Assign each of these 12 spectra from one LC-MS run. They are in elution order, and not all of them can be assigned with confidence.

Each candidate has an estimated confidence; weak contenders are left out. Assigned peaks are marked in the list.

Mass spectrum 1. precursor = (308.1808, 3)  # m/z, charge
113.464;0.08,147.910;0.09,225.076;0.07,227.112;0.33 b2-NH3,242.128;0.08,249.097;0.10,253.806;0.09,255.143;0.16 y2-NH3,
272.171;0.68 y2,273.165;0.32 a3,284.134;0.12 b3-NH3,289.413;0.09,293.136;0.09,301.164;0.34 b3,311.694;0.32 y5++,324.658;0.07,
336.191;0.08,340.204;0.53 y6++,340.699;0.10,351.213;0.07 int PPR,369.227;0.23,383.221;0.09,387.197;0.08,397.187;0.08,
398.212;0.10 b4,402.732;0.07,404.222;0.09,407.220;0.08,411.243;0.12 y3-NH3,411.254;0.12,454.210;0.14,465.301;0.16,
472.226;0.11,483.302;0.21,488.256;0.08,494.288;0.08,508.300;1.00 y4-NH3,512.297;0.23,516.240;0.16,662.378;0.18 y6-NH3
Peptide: SRGPPRPR, high
Mods: none
Formula: C38H67N17O10
Precursor mass error: -5.5 ppm
Source protein: Y-box-binding protein 3 (YBX3, P16989)

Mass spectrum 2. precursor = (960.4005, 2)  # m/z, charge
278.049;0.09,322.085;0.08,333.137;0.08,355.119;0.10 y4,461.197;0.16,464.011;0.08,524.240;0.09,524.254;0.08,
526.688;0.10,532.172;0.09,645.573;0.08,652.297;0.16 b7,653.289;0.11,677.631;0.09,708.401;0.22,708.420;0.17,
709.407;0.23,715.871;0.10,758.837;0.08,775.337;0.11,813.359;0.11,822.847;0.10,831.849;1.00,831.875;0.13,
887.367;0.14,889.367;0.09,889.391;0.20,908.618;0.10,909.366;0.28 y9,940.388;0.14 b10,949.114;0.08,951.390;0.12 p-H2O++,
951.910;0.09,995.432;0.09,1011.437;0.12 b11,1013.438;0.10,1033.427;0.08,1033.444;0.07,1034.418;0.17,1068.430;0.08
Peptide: AADPPAENSSAPEAEQGGAE with a sodium ion in place of a proton (+21.982 Da) (unlocalised), low

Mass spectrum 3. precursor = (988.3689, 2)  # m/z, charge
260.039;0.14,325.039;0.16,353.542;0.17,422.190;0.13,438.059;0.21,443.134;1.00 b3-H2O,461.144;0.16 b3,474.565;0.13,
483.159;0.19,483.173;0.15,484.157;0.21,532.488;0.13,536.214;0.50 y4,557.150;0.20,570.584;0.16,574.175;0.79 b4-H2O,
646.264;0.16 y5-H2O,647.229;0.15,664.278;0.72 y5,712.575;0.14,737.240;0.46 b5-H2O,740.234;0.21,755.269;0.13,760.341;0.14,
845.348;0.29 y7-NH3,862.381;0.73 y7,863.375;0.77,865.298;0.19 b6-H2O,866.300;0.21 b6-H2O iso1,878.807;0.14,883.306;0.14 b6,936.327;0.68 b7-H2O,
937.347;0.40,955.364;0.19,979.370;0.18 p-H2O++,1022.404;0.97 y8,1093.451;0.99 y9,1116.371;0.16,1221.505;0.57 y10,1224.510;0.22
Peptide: [Carbamidomethyl]-ENC[Carbamidomethyl]MYQAC[Carbamidomethyl]PTQDC[Carbamidomethyl]NK, moderate; alternatively E[Carbamidomethyl]NC[Carbamidomethyl]MYQAC[Carbamidomethyl]PTQDC[Carbamidomethyl]NK, very low
Too few site-determining ions to place the modification firmly.

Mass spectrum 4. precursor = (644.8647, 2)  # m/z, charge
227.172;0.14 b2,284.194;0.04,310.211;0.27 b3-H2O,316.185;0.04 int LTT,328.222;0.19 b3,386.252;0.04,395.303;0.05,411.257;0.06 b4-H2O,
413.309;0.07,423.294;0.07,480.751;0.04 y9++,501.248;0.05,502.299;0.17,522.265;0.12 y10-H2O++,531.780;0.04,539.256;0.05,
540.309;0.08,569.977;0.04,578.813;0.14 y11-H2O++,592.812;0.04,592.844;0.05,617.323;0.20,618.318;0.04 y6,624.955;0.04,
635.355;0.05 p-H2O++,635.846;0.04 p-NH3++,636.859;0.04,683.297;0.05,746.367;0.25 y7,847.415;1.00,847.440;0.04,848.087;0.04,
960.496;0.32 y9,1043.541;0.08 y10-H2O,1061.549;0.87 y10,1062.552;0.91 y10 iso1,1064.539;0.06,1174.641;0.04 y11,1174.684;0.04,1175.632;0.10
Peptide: LLTTLQSAQGQK via the M+1 peak, moderate; alternatively LLTLTQSAQGQK via the M+1 peak, very low
The peaks leave doubt about the order of one residue pair.

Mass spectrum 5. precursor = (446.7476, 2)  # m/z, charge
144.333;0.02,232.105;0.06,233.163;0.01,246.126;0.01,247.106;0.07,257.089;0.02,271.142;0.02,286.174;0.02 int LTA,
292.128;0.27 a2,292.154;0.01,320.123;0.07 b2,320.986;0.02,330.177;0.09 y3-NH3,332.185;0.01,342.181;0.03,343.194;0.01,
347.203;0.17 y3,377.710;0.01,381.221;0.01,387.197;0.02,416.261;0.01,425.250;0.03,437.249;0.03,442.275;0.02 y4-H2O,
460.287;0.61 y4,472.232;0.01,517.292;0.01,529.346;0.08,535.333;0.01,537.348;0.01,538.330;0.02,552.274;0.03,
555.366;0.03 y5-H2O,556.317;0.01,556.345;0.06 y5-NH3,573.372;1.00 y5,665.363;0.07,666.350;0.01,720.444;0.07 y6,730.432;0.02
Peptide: [Carbamidomethyl]-DFLLTAR, high; alternatively D[Carbamidomethyl]FLLTAR, very low
Too few site-determining ions to place the modification firmly.
Mods: carbamidomethylation on the N-terminus
Formula: C40H65N11O12
Precursor mass error: -0.9 ppm
Source protein: Large ribosomal subunit protein eL38 (RPL38, P63173)

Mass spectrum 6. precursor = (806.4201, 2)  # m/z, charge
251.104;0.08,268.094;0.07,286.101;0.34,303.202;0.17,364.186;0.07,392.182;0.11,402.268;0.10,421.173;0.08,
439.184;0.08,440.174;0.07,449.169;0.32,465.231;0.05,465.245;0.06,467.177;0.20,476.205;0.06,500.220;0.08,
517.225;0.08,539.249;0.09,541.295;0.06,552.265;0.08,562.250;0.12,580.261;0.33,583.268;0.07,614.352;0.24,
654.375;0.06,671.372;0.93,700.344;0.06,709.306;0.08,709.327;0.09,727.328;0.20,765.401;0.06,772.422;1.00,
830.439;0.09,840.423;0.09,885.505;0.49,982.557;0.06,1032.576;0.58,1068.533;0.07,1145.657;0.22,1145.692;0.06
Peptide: unassigned

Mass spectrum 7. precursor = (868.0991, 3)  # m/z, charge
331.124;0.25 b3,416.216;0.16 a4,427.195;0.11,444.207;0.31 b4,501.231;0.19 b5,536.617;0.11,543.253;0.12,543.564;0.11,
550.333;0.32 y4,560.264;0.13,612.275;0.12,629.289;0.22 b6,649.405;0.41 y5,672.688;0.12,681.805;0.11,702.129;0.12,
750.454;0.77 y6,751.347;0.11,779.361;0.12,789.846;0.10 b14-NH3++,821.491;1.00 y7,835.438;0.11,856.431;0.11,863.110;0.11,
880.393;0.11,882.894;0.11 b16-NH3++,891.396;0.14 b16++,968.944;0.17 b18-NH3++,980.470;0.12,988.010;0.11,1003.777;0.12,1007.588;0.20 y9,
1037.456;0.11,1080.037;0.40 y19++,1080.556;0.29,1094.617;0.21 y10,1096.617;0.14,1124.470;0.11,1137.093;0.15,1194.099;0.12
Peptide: SENLGQGD[Carbamidomethyl]KPDYFSSVATVVYLR, very low; alternatively SENLGQGDKPD[Carbamidomethyl]YFSSVATVVYLR, very low; alternatively SENLGQGDK[Carbamidomethyl]PDYFSSVATVVYLR, very low
Too few site-determining ions to place the modification firmly.

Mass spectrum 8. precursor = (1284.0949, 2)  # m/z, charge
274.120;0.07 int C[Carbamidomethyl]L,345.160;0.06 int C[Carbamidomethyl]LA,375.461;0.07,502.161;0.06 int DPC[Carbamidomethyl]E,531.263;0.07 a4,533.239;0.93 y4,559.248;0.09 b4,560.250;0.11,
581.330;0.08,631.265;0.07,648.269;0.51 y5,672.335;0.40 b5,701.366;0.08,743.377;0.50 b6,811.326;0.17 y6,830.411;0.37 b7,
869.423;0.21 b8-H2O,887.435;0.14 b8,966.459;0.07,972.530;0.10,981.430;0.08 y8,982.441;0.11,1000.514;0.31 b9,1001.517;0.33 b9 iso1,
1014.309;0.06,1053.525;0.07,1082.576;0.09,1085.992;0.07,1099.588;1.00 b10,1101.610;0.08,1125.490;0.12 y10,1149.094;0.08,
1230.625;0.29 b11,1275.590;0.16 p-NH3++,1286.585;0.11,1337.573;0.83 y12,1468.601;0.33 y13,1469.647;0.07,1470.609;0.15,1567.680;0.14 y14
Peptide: [Carbamidomethyl]-VLEC[Carbamidomethyl]LASGIVMPDGSGIYDPC[Carbamidomethyl]EK, moderate

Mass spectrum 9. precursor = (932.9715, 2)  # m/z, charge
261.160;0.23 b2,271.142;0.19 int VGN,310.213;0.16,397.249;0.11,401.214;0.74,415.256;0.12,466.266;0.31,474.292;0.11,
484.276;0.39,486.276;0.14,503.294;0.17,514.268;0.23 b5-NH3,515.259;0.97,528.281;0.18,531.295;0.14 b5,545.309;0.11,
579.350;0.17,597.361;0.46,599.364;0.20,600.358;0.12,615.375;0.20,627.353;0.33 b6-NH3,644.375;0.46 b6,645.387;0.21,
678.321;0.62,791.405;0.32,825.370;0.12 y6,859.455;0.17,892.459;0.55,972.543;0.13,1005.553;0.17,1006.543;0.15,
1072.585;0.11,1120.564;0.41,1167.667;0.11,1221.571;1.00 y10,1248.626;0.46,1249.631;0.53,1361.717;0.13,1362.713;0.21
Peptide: LFVGNLPADITED[Carbamidomethyl]EFK, very low; alternatively LFVGNLPADITEDE[Carbamidomethyl]FK, very low; alternatively LFVGNLPADITE[Carbamidomethyl]DEFK, very low
Too few site-determining ions to place the modification firmly.

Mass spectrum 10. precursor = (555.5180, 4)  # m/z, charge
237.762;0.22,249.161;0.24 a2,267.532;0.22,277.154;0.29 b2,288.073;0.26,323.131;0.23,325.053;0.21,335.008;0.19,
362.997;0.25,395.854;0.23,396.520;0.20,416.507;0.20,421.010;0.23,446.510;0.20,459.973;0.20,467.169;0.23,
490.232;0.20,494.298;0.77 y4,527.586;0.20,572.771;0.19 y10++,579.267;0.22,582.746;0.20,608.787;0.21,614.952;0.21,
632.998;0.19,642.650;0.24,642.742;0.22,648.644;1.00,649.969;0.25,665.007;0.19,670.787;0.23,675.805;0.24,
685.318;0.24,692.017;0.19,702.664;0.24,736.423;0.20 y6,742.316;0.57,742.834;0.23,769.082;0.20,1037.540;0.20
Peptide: LYIGNLSENAAPSDLESIFK with a calcium ion in place of two protons (+37.947 Da); the site is not settled, low

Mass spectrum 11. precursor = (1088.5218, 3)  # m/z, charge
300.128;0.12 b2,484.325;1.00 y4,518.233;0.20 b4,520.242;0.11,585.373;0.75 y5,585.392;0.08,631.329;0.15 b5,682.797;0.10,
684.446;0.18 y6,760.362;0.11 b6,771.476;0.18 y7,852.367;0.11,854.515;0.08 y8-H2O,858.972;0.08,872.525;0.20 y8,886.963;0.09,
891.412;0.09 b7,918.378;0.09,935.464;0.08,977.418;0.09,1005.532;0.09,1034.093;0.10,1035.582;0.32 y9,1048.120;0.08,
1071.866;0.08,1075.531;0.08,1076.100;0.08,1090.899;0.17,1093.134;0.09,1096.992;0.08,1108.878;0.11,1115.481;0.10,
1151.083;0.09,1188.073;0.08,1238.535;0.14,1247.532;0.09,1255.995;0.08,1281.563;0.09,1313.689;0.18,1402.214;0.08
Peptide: [Carbamidomethyl]-NQAFIEMNTEEAANTMVNYYTSVTPVLR, low

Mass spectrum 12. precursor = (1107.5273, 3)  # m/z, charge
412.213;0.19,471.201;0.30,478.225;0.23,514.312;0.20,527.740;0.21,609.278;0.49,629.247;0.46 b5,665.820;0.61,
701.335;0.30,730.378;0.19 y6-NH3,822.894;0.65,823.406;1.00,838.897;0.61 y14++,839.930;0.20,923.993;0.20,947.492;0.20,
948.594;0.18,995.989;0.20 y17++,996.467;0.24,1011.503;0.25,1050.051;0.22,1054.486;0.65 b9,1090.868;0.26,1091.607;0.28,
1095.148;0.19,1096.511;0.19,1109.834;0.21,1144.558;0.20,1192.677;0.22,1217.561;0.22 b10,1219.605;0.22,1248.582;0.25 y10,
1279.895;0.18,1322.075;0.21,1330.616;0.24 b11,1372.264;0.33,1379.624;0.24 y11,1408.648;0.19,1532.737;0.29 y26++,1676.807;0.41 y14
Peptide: QQEQDPTNLYISNLPLSMDEQELENMLK, high
Mods: none
Formula: C141H226N36O52S2
Precursor mass error: +0.4 ppm

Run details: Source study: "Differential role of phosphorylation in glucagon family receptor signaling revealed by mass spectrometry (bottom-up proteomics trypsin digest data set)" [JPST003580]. Sample from Homo sapiens. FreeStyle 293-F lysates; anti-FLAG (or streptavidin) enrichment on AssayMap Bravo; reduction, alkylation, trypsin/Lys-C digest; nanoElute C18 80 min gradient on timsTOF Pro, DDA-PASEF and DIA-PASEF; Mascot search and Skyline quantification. Conditions of this sample: strain: FreeStyle 293-F; material: cells; treatment: biotinylated GCGR antagonist; dose: 1 µM; time: 10 min. The proteins had been digested by trypsin.